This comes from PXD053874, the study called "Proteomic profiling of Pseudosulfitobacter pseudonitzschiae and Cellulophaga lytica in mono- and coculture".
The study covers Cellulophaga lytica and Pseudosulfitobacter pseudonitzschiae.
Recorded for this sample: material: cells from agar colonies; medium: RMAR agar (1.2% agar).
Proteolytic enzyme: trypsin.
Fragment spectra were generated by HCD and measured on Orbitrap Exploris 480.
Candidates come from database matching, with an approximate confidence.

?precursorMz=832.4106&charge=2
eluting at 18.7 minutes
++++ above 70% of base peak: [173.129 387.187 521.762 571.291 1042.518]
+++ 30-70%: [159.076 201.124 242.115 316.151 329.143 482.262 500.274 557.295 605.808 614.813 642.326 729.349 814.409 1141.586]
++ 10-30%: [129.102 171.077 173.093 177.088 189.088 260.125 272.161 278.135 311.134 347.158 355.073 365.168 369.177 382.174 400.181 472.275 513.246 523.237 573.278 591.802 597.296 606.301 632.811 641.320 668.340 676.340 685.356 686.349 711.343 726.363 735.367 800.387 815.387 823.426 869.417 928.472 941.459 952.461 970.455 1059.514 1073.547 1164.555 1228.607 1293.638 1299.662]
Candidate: SIDAIAKDNNVSASTAS
How sure: 99%
Runners-up: none close
Elemental formula: C67H114N20O29; Calculated mass: 1662.8061 Da; Precursor mass error: +0.4 ppm; Cleavages seen: 11 of 16; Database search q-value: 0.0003; Protein match: Periplasmic chaperone PpiD (Celly_0796, F0RCF1); Location: 590-606; Protein's organism: Cellulophaga lytica; Order not shown by the fragments: S1-I2, A6-N9, A16-S17
Identified fragments: [(177.09, "y2"), (278.14, "y3"), (365.17, "y4"), (523.24, "y6"), (1164.56, "y12"), (201.12, "b2"), (316.15, "b3"), (387.19, "b4"), (500.27, "b5"), (928.47, "b9"), (1042.52, "b10"), (521.76, "b10++"), (1141.59, "b11"), (571.29, "b11++"), (1228.61, "b12"), (614.81, "b12++"), (1299.66, "b13"), (159.08, "y2-H2O"), (260.13, "y3-H2O"), (347.16, "y4-H2O"), (369.18, "b4-H2O"), (482.26, "b5-H2O"), (513.25, "b10-NH3++"), (605.81, "b12-H2O++"), (606.30, "b12-NH3++"), (641.32, "b13-H2O++"), (735.37, "b15-H2O++"), (173.13, "a2"), (472.28, "a5"), (171.08, "int ST-H2O"), (173.09, "int TA"), (189.09, "int ST")]